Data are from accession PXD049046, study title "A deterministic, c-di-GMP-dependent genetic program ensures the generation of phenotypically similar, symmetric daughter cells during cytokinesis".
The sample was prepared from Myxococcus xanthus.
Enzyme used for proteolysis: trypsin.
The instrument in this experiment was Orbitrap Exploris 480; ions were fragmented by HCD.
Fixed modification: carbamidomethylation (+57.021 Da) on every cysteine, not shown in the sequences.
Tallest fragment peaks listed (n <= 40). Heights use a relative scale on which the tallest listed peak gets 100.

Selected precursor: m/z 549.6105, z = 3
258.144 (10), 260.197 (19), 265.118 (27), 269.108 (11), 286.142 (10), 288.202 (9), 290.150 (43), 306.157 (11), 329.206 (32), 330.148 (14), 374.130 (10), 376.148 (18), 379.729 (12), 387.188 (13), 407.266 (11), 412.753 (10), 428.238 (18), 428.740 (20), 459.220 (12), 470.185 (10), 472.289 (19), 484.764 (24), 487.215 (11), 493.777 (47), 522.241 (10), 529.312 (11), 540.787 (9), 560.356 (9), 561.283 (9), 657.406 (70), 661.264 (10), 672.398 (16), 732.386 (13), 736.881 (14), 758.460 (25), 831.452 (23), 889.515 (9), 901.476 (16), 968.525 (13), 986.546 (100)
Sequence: SSGSDNIPMTPSGLRK
How sure: high
Chemical formula: C67H115N21O25S
From protein: Transcription elongation factor GreA (greA, A0AAE6G014)
Residues: 2-17
Taxon: Myxococcus xanthus
Residues the ladder does not order: G3-I7, P8-M9, S12-K16
Peak assignments:
258.144: int(SGL)
286.142: int(TPS)
329.206: y_6(2+)
330.148: int(PMT)
374.130: int(GSDN)
379.729: y_7(2+)
493.777: y_9(2+)
560.356: y_5
657.406: y_6
736.881: y_14(2+)
758.460: y_7
986.546: y_9